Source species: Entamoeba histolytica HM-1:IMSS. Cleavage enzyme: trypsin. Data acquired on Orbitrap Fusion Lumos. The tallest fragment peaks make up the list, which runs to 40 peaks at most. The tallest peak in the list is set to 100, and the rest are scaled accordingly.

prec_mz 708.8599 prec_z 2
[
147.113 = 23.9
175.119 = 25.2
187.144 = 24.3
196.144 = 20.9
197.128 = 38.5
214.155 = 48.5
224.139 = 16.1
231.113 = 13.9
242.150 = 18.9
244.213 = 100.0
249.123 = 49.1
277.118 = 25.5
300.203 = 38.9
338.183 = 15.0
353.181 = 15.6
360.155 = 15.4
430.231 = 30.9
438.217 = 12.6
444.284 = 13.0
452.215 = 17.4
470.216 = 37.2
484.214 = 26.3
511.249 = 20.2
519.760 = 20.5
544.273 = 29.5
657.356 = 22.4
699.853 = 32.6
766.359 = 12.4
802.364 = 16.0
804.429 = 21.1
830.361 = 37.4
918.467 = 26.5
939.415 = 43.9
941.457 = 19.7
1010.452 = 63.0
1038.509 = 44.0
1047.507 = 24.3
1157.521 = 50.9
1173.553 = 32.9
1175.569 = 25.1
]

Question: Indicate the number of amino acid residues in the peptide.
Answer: 12 residues.

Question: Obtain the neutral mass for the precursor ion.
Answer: 1415.705 Da, where the mass equals 2 times (m/z − 1.00728).

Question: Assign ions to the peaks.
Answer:
147.11  y1 +K
430.23  y4 +GPE
544.27  y5 +N
657.36  y6 +I
804.43  y7 +F
918.47  y8 +N
1047.51  y9 +E
1175.57  y10 +Q
242.15  b2 +QI
224.14  b2-H2O
353.18  b3-NH3
214.16  a2
699.85  p-H2O^2

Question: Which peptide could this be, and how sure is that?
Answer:
1. QIQENFINGPEK 0.99

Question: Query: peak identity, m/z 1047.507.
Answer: m/z 1047.507 is labelled y9, which refers to the last 9 residues (ENFINGPEK), charge 1+.

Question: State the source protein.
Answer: COP9 signalosome complex subunit 3, putative (EHI_103560, C4LVK0), residues 249 to 260.

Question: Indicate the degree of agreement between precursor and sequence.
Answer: From the calculated m/z, 708.8595, an error of +0.5 ppm follows.